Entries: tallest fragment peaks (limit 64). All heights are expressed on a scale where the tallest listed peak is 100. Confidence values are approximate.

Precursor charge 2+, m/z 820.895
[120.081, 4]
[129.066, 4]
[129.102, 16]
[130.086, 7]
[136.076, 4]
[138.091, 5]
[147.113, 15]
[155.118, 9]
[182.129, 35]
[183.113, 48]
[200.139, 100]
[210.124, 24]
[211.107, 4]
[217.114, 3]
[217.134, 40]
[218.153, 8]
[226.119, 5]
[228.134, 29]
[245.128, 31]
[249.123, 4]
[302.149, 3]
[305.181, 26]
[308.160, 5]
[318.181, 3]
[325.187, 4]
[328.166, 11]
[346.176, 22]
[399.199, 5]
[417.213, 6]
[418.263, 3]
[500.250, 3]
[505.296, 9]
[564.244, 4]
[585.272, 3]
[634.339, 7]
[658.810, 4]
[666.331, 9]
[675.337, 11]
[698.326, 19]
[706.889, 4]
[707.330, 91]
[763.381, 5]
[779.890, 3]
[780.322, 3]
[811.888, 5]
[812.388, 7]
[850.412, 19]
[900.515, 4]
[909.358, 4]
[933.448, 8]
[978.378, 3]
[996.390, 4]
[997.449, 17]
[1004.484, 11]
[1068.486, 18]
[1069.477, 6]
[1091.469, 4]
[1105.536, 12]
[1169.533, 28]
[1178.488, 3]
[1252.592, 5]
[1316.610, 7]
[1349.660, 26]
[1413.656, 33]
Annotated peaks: y1 +K at 147.113 | y2 +A at 218.153 | y3 +S at 305.181 | y4 +I at 418.263 | y5 +S at 505.296 | y6 +E at 634.339 | y7 +E at 763.381 | y8 +S at 850.412 | y9 +M(ox) at 997.449 | y10 +A at 1068.486 | y11 +T at 1169.533 | y11 2+ at 585.272 | y12 +F at 1316.610 | y12 2+ at 658.810 | y13 +P at 1413.656 | y13 2+ at 707.330 | b2 +QV at 228.134 | b3 +P at 325.187 | y1-H2O at 129.102 | y1-NH3 at 130.086 | y9-CH4SO at 933.448 | y10-CH4SO at 1004.484 | y11-CH4SO at 1105.536 | y13-CH4SO at 1349.660 | y13-CH4SO 2+ at 675.337 | y13-H2O 2+ at 698.326 | b2-H2O at 210.124 | b2-NH3 at 211.107 | b3-NH3 at 308.160 | a2 at 200.139 | parent-H2O 2+ at 811.888 | parent-NH3 2+ at 812.388 | int. PF-CO at 217.134 | int. PF at 245.128 | int. FT at 249.123 | int. PFT-H2O at 328.166 | int. PFT at 346.176 | int. PFTA at 417.213 | int. PFTAM(ox) at 564.244 | imm. F at 120.081
Putative peptide: QVPFTAM(ox)SEESISAK
Reliability: 0.99
Molecular formula: C70H113N17O26S | Calculated monoisotopic mass: 1639.7763 Da | Share of listed intensity explained: 80% | Bonds covered: 13 of 14 | Protein's organism: Mus musculus | Neutral mass: 1639.775 Da

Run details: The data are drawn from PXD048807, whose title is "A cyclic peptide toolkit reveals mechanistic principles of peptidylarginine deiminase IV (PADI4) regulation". Source organism: Mus musculus. Experimental condition: strain: E14 mouse embryonic stem cells; material: cell lysate; genotype: stable expression of human PADI4; extract: cyclic peptide pull-down. enzyme=trypsin. Fragment spectra were generated by HCD and measured on Q Exactive.